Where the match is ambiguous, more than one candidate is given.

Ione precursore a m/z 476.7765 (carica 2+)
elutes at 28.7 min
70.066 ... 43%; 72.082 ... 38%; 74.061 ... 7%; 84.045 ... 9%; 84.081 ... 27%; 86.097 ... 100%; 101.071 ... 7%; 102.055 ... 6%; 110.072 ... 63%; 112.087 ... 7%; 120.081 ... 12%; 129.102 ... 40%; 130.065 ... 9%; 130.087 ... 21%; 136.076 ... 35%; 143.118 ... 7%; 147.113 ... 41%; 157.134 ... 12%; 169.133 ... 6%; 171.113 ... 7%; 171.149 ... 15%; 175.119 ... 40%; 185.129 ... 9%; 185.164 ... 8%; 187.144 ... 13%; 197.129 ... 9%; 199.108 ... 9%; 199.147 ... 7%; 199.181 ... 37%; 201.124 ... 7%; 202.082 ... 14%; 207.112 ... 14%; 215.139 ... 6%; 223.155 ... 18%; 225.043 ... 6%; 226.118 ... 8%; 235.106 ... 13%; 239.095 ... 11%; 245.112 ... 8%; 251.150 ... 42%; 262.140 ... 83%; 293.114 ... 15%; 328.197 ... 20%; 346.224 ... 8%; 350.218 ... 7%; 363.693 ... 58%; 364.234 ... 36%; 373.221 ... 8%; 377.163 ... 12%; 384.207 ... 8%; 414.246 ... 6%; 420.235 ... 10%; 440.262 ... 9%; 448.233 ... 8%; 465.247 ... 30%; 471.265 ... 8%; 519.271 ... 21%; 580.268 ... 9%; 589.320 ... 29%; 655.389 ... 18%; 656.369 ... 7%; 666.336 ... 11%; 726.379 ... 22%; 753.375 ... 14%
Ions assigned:
147.113  y1
262.140  y2
377.163  y3
589.320  y5
726.379  y6
363.693  y6 2+
420.235  y7 2+
364.234  b3
129.102  y1-H2O
130.087  y1-NH3
245.112  y2-NH3
346.224  b3-H2O
199.181  a2
223.155  int(LH-CO)
251.150  int(LH)
350.218  int(HLV)
465.247  int(HLVD)
72.082  imm V
84.081  imm K-NH3
86.097  imm L/I
110.072  imm H
Likeliest peptide: LLHLVDDK 99%
Modifications: none; Molecular formula: C43H73N11O13; Calculated monoisotopic mass: 951.5389 Da; Share of listed intensity explained: 59%; Source protein: DNA-directed RNA polymerase subunit beta (rpoB, Q0RRT0); Neutral mass: 951.538 Da; Order taken from the database: L4-V5
Likely co-fragmented peptide: SNSFALC[Carbamidomethyl]R (2+, m/z 477.73): y1 175.119, b2 202.082, y3 448.233, y4 519.271, y5 666.336, y6 753.375

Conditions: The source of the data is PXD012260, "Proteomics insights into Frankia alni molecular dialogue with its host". The material is from Frankia alni ACN14a. Recorded for this sample: strain: ACN14a. Digested with trypsin. Acquisition instrument: Q Exactive.